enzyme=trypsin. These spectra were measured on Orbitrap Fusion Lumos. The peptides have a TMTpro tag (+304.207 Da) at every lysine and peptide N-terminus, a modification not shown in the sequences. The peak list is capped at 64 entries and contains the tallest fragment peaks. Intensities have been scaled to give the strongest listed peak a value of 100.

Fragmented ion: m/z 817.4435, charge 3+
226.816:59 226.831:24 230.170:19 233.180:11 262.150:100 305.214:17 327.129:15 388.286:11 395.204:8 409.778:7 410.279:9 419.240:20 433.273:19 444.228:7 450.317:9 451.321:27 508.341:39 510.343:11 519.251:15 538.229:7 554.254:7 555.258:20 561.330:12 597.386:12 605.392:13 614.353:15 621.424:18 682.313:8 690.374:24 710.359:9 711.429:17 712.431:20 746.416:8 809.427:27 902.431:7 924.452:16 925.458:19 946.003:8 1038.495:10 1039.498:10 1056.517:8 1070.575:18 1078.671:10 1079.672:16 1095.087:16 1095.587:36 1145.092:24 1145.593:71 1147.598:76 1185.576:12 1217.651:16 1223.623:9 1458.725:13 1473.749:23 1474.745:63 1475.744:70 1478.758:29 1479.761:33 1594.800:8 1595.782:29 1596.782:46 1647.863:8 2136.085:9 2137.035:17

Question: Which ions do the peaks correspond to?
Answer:
y2	262.150
cleaved tag	305.214
b1	433.273
y5	519.251
b2	561.330
y8^2	614.353
y6	682.313
b3	690.374
b14^2	1095.087
b14^2 M+1	1095.587
b8	1223.623
y12	1647.863

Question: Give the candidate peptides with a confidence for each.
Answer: QQEIAFSDKLYAADSR
Conf.: 0.99

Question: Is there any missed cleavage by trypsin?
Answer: 1, C-terminal to K9.